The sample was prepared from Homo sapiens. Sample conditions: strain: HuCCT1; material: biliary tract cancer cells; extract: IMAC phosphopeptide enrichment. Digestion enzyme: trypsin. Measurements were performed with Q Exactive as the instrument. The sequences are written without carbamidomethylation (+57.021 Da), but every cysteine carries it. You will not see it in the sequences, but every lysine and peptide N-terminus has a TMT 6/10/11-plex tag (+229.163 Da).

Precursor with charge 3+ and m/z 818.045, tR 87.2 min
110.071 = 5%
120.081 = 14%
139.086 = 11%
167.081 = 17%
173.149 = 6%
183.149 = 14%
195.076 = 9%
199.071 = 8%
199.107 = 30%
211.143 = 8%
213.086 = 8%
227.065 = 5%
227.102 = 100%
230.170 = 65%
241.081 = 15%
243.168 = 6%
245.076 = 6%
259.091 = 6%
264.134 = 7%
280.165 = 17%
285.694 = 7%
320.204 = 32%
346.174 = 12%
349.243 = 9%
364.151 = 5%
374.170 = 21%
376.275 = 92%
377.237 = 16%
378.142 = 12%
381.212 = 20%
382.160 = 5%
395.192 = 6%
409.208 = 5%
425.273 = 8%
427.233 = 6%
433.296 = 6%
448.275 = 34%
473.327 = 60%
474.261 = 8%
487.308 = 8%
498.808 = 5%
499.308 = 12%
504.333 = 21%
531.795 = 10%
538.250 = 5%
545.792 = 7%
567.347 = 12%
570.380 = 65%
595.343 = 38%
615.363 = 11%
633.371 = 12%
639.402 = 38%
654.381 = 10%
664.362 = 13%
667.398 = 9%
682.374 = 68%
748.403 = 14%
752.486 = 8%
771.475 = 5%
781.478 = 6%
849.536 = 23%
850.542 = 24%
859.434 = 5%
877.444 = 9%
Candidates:
#1 FAFSPLS[Phospho]EEEEEDEQK (0.70)
#2 FAFS[Phospho]PLSEEEEEDEQK (0.30)
Source protein: Transmembrane protein 87A (TMEM87A, Q8NBN3); Location: 469-484; Protein's organism: Homo sapiens; Neutral mass: 2451.113 Da
Marked peaks for the first candidate: {"y1": 376.275, "b4": 682.374, "intact tag": 230.170, "b3": 595.343, "b2": 448.275, "y2": 504.333, "b1": 377.237, "y4": 748.403, "immonium F": 120.081, "b4-H2O": 664.362, "y3": 633.371, "a3": 567.347, "internal PLS[Phospho]": 378.142, "y3-H2O": 615.363, "a4": 654.381, "y5": 877.444, "a1": 349.243, "y2-NH3": 487.308, "y5-H2O": 859.434}